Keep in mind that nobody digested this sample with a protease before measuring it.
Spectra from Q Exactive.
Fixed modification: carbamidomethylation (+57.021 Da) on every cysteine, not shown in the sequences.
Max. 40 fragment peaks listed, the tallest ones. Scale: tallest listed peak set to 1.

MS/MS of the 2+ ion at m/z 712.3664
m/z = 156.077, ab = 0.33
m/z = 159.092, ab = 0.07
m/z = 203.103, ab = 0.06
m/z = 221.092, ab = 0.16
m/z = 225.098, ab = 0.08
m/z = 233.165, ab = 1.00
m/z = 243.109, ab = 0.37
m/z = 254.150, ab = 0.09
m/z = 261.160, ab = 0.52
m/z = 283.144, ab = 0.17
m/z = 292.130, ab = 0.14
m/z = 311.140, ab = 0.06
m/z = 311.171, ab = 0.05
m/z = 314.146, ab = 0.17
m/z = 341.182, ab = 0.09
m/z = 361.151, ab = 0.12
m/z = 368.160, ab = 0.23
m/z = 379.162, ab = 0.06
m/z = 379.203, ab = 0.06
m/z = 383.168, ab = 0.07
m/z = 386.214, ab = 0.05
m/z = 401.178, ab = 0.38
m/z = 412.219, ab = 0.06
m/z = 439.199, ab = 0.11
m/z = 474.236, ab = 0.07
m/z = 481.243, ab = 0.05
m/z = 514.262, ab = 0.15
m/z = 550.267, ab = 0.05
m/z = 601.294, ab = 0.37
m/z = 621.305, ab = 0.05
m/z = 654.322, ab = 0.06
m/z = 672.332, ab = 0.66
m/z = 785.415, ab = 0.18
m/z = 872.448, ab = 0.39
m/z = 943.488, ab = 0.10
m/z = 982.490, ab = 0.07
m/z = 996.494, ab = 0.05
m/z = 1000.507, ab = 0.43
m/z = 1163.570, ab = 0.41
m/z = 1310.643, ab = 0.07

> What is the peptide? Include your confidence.
IFYGASIASLSASH [firm]

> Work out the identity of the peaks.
[(156.08, "y1+"), (221.09, "int YG"), (225.10, "y2-H2O+"), (233.17, "a2+"), (243.11, "y2+"), (261.16, "b2+"), (283.14, "int FY-CO"), (292.13, "int YGA"), (311.14, "int FY"), (314.15, "y3+"), (368.16, "int FYG"), (379.16, "int YGAS"), (383.17, "y4-H2O+"), (401.18, "y4+"), (439.20, "int FYGA"), (481.24, "b4+"), (514.26, "y5+"), (601.29, "y6+"), (621.31, "b6-H2O+"), (654.32, "y7-H2O+"), (672.33, "y7+"), (785.42, "y8+"), (872.45, "y9+"), (943.49, "y10+"), (982.49, "y11-H2O+"), (1000.51, "y11+"), (1163.57, "y12+"), (1310.64, "y13+")]